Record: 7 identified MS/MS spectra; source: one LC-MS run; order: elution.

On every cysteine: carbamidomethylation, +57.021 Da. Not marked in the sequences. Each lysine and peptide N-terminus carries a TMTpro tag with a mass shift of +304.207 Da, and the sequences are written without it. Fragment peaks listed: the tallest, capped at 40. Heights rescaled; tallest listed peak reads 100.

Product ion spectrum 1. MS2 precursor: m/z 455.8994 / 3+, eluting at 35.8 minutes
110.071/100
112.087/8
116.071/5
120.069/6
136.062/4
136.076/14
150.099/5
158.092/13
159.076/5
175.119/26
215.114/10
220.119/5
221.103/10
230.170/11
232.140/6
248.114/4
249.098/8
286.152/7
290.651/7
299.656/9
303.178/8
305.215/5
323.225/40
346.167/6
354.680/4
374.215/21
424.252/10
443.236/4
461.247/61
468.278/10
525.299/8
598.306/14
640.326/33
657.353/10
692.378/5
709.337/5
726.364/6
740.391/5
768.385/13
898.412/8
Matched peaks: 110.071: imm H, 461.247: y(5), 640.326: b(3), 175.119: y(1), 374.215: y(4), 598.306: y(6), 136.076: imm Y, 158.092: y(1)-NH3, 768.385: b(4), 468.278: b(1), 215.114: y(2)-NH3, 299.656: y(6)++, 303.178: y(3), 525.299: b(2), 898.412: y(9), 112.087: imm R-NH3, 286.152: y(3)-NH3, 290.651: y(6)-H2O++, 726.364: y(7), 232.140: y(2), 305.215: intact tag, 740.391: a(4), 709.337: y(7)-NH3, 159.076: internal SA, 354.680: y(7)-H2O++, 443.236: y(5)-H2O
Potential peptides: {"YGDQHSAAGR": "confident"}
Molecular formula: C51[13C]7H89N17[15N]2O19 | Source protein: Protein furry homolog-like (FRYL, O94915)

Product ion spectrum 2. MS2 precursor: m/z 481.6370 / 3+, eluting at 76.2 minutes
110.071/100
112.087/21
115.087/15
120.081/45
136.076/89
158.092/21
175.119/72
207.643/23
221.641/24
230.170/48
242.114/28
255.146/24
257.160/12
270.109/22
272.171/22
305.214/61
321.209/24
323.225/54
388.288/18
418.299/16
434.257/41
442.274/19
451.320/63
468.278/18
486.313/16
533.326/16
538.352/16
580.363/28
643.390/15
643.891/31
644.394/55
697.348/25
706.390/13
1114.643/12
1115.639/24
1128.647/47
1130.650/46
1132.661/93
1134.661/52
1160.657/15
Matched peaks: 175.119: y(1), 305.214: intact tag, 120.081: imm F, 255.146: y(2)-NH3, 272.171: y(2), 112.087: imm R-NH3, 158.092: y(1)-NH3, 486.313: b(3)++, 706.390: y(6)
Potential peptides: {"KSFLSPR": "confident"}
Molecular formula: C54[13C]14H113N13[15N]4O16 | Source protein: Leucine--tRNA ligase, mitochondrial (LARS2, Q15031)

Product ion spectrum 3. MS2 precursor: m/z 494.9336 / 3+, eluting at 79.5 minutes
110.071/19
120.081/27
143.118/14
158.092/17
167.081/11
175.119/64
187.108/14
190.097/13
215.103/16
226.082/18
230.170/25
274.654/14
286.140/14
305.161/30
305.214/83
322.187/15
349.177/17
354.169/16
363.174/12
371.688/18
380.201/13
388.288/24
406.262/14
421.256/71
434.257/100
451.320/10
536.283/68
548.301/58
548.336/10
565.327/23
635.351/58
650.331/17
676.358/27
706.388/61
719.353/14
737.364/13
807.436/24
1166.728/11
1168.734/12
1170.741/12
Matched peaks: 434.257: b(1), 305.214: intact tag, 421.256: y(3), 536.283: y(4), 175.119: y(1), 706.388: y(6), 548.301: b(2), 635.351: y(5), 305.161: y(2)-NH3, 676.358: b(3), 120.081: imm F, 807.436: y(7), 158.092: y(1)-NH3, 215.103: internal VD, 322.187: y(2), 286.140: internal AVD, 187.108: internal VD-CO, 406.262: a(1)
Potential peptides: {"ENQTAVDVFR": "confident"}
Molecular formula: C58[13C]7H104N16[15N]2O21 | Source protein: GTP-binding protein Rheb (RHEB, Q15382)

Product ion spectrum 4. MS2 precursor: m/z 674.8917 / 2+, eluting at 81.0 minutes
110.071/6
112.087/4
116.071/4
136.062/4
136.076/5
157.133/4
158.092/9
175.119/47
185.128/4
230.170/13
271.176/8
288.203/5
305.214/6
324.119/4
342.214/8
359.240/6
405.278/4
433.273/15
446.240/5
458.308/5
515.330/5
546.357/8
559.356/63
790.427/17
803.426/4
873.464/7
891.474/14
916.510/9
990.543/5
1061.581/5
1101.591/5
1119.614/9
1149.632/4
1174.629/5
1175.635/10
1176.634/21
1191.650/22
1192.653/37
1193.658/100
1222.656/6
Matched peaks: 559.356: y(5), 175.119: y(1), 790.427: b(4), 433.273: b(1), 891.474: b(5), 916.510: y(8), 158.092: y(1)-NH3, 546.357: b(2), 271.176: y(2)-NH3, 342.214: y(3)-NH3, 873.464: b(5)-H2O, 305.214: intact tag, 359.240: y(3), 1061.581: b(7), 990.543: b(6), 288.203: y(2), 458.308: y(4), 803.426: y(7), 405.278: a(1), 157.133: internal AL-CO, 112.087: imm R-NH3, 185.128: internal AL
Potential peptides: {"QLEDTVALR": "confident"}
Molecular formula: C52[13C]7H102N14[15N]2O19 | Source protein: Serine/threonine-protein kinase MRCK beta (CDC42BPB, Q9Y5S2)

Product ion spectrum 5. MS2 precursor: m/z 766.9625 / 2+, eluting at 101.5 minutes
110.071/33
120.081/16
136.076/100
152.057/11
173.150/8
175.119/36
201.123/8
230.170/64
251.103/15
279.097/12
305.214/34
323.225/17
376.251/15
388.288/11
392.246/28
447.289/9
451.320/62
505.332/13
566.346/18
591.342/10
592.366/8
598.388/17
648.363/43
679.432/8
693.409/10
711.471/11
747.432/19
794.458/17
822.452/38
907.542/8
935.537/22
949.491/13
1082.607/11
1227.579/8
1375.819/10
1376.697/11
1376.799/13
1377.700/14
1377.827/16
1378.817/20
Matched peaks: 451.320: y(1), 822.452: b(5), 305.214: intact tag, 392.246: b(1), 935.537: b(6), 598.388: y(2), 794.458: a(5), 120.081: imm F, 505.332: b(2), 1082.607: b(7), 711.471: y(3), 693.409: b(4), 907.542: a(6), 592.366: b(3)
Potential peptides: {"SLSTELFK": "confident"}
Molecular formula: C58[13C]14H119N11[15N]4O20

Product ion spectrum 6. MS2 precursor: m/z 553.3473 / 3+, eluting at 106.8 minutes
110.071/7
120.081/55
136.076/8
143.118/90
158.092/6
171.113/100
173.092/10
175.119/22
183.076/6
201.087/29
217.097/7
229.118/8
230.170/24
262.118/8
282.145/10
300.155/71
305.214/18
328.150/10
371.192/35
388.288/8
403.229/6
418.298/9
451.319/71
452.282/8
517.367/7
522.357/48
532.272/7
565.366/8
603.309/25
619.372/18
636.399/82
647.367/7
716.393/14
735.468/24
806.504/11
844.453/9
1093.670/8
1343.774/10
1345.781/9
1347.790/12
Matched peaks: 451.319: y(1), 120.081: imm F, 305.214: intact tag, 1093.670: y(6), 565.366: b(2), 452.282: b(1)
Potential peptides: {"FIPEFIRK": "fairly confident"}
Molecular formula: C68[13C]14H130N14[15N]4O17 | Source protein: Dolichol-phosphate mannosyltransferase subunit 1 (DPM1, O60762)

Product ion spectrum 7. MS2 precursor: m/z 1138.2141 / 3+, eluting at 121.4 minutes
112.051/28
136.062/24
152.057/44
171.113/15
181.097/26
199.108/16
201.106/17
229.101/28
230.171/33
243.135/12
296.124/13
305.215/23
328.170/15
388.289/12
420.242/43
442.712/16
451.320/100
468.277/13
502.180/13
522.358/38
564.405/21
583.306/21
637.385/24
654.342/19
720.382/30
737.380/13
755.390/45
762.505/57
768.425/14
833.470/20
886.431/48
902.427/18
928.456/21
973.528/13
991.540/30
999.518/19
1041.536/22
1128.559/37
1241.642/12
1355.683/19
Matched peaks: 451.320: y(1), 886.431: b(5), 755.390: b(4), 522.358: y(2), 1128.559: b(7), 637.385: y(3), 305.215: intact tag, 1041.536: y(6), 928.456: y(5), 583.306: b(2), 1355.683: b(9), 999.518: b(6), 654.342: b(3), 171.113: internal AV, 768.425: y(4), 468.277: b(1), 737.380: b(4)-H2O, 1241.642: b(8), 243.135: internal IE
Potential peptides: {"YDATMIEINPM(+15.99)VEDSDGAVLCMDAK": "confident"}
Molecular formula: C132[13C]14H236N30[15N]4O50S4 | Source protein: Succinate--CoA ligase [ADP-forming] subunit beta, mitochondrial (SUCLA2, Q9P2R7)

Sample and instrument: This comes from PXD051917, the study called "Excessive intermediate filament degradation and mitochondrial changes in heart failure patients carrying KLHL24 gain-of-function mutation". The biological source of the sample is Homo sapiens. Protease: trypsin. Run on Orbitrap Exploris 480, fragmented with HCD.